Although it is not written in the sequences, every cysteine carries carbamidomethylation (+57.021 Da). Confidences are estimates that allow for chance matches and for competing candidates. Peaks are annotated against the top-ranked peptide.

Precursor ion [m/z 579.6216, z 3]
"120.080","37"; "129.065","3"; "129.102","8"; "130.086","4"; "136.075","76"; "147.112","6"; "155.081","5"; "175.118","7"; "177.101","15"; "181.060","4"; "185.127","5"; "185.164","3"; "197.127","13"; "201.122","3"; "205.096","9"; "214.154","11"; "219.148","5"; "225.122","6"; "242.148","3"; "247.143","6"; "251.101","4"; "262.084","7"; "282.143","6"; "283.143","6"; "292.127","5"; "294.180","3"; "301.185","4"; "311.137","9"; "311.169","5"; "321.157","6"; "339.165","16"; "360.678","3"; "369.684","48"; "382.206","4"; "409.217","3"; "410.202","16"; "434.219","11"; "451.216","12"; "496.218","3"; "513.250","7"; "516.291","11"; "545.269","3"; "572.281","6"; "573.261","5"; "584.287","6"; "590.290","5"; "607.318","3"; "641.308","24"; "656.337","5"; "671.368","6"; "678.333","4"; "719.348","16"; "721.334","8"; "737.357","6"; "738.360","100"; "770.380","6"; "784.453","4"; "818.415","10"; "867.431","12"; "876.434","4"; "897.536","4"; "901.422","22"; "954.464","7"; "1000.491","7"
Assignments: 175.118 -> y(1); 513.250 -> y(4); 584.287 -> y(5); 641.308 -> y(6); 321.157 -> y(6)^2+; 738.360 -> y(7); 369.684 -> y(7)^2+; 901.422 -> y(8); 451.216 -> y(8)^2+; 1000.491 -> y(9); 242.148 -> b(2); 590.290 -> b(6); 737.357 -> b(7); 496.218 -> y(4)-NH3; 721.334 -> y(7)-NH3; 360.678 -> y(7)-H2O^2+; 225.122 -> b(2)-NH3; 282.143 -> b(3)-NH3; 339.165 -> b(4)-NH3; 409.217 -> b(5)-H2O; 410.202 -> b(5)-NH3; 572.281 -> b(6)-H2O; 573.261 -> b(6)-NH3; 719.348 -> b(7)-H2O; 818.415 -> b(8)-H2O; 214.154 -> a(2); 129.065 -> int GA; 155.081 -> int PG; 219.148 -> int FV-CO; 247.143 -> int FV; 283.143 -> int YF-CO; 292.127 -> int GAY; 311.137 -> int YF; 120.080 -> Imm-F; 136.075 -> Imm-Y
Putative peptide: QLGGAYFVYPGASHNR
Conf.: 0.99
Also possible: none in contention
Backbone bonds with an ion: 9 of 15; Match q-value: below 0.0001; Precursor neutral mass: 1735.843 Da; Residues the ladder does not order: Q1-L2, G3-Y6, S13-N15

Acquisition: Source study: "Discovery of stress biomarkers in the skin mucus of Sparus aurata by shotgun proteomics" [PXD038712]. Derived from Sparus aurata. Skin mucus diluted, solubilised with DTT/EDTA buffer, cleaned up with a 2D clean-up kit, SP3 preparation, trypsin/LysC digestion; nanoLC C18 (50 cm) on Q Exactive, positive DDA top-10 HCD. Experimental condition: material: skin mucus; treatment: hypoxia. The peptides result from digestion with trypsin. Run on Q Exactive.